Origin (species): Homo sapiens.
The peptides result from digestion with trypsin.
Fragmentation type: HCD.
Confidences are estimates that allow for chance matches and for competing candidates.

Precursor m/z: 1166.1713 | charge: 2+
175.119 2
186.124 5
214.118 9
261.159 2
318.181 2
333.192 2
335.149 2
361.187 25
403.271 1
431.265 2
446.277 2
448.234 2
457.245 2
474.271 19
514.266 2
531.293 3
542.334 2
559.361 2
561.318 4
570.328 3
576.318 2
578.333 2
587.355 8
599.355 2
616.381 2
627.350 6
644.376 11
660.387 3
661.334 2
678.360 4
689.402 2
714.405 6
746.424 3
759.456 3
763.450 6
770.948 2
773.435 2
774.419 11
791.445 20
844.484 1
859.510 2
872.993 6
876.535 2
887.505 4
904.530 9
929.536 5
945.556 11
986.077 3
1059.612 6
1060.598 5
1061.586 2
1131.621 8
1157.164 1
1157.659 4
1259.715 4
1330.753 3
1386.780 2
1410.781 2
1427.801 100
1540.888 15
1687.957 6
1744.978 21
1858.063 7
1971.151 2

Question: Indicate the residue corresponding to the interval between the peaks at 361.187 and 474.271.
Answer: Between the peaks lies a gap of 113.084, matching leucine or isoleucine (L/I), for which the residue mass is 113.084.

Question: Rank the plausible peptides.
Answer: NVFLLGFIPAKADSVVVLLC[+57.0215]R
Confidence: 0.99

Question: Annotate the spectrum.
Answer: 1427.80 is y13 | 361.19 is b3 | 1744.98 is y16 | 791.45 is b7 | 474.27 is b4 | 1540.89 is y14 | 774.42 is b7-NH3 | 644.38 is b6 | 945.56 is y8 | 904.53 is b8 | 214.12 is b2 | 1131.62 is y10 | 587.36 is b5 | 1858.06 is y17 | 714.41 is y13²⁺ | 1687.96 is y15 | 872.99 is y16²⁺ | 627.35 is b6-NH3 | 1059.61 is y19²⁺ | 763.45 is a7 | 186.12 is a2 | 929.54 is y17²⁺ | 1157.66 is parent-NH3²⁺ | 887.51 is b8-NH3 | 1259.72 is y11 | 561.32 is y4 | 986.08 is y18²⁺ | 570.33 is b5-NH3 | 1330.75 is y12 | 660.39 is y5 | 759.46 is y6 | 770.95 is y14²⁺ | 431.27 is internal-FLLG | 1386.78 is b13 | 876.54 is a8 | 448.23 is y3 | 559.36 is a5 | 1971.15 is y18 | 261.16 is internal-FL | 318.18 is internal-LGF | 446.28 is a4 | 457.25 is b4-NH3 | 175.12 is y1 | 1410.78 is y13-NH3 | 335.15 is y2 | 333.19 is a3 | 773.44 is b7-H2O | 616.38 is a6 | 1157.16 is parent-H2O²⁺ | 844.48 is y15²⁺

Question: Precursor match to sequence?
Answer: m/z (calc) = 1166.1665; error = +4.1 ppm.

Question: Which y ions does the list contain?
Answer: y1, y2, y3, y4, y5, y6, y8, y10, y11, y12, y13, y14, y15, y16, y17, y18 and y19.

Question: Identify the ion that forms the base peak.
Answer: The peak at m/z 1427.801 is assigned to y13, which represents the last 13 residues (PAKADSVVVLLCR), charge 1+.

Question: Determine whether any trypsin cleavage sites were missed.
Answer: 1; cleavage was missed after K11.